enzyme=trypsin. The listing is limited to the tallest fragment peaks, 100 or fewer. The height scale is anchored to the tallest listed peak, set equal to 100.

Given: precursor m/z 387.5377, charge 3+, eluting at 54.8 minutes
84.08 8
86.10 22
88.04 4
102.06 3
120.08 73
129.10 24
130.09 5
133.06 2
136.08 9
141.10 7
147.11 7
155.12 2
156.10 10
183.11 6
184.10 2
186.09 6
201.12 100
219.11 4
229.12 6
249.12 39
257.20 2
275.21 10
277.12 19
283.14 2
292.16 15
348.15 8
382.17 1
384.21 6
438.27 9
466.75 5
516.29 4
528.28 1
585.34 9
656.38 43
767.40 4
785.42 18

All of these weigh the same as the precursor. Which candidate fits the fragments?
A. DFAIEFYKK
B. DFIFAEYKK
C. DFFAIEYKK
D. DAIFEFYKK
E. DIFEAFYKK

The answer is E, DIFEAFYKK.

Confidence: near certain
Labelled peaks: 84.08 -> immonium K-17, 86.10 -> immonium L/I, 88.04 -> a1, 102.06 -> immonium E, 120.08 -> immonium F, 129.10 -> y1-18, 130.09 -> y1-17, 136.08 -> immonium Y, 147.11 -> y1, 201.12 -> a2, 219.11 -> AF internal, 229.12 -> b2, 249.12 -> FE-28 internal, 257.20 -> y2-18, 275.21 -> y2, 277.12 -> FE internal, 292.16 -> YK internal, 348.15 -> FEA internal, 382.17 -> AFY internal, 384.21 -> y6-18^2+, 438.27 -> y3, 466.75 -> y7^2+, 585.34 -> y4, 656.38 -> y5, 767.40 -> y6-18, 785.42 -> y6